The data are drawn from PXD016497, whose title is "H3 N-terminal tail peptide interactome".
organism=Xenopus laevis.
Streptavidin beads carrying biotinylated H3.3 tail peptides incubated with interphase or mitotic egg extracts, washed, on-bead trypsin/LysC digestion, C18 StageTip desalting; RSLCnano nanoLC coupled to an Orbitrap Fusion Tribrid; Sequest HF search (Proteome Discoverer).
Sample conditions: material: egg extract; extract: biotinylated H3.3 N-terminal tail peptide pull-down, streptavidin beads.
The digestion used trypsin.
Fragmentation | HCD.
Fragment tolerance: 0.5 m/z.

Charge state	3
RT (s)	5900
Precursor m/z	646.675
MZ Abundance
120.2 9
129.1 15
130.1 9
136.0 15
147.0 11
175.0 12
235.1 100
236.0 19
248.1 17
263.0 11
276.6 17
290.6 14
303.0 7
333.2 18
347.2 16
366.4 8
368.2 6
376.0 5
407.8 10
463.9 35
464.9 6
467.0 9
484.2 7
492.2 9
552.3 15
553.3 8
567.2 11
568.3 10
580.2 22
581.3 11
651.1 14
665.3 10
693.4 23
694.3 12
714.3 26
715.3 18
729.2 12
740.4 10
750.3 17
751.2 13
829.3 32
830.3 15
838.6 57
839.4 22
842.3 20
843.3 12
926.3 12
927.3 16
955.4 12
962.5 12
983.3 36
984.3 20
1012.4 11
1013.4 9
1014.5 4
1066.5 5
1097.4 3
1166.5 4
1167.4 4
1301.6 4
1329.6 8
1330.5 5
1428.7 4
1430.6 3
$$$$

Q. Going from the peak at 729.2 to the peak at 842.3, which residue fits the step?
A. The spacing of 113.1 matches leucine or isoleucine (L/I), whose residue mass is 113.1.

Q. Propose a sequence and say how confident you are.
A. DFPVRNLLGPDFGYVTK
Assignment confidence: 99%

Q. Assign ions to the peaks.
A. 147.0 -> y_1 | 248.1 -> y_2 | 347.2 -> y_3 | 567.2 -> y_5 | 714.3 -> y_6 | 829.3 -> y_7 | 926.3 -> y_8 | 463.9 -> y_8++ | 983.3 -> y_9 | 740.4 -> y_13++ | 838.6 -> y_15++ | 263.0 -> b_2 | 729.2 -> b_6 | 842.3 -> b_7 | 955.4 -> b_8 | 1012.4 -> b_9 | 1428.7 -> b_13 | 129.1 -> y_1-H2O | 235.1 -> a_2 | 492.2 -> y_9++ or y_4-H2O | 136.0 -> Y immonium | 830.3 -> y_7 isotope | 843.3 -> b_7 isotope | 984.3 -> y_9 isotope

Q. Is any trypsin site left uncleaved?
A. Missed sites: 1, after R5.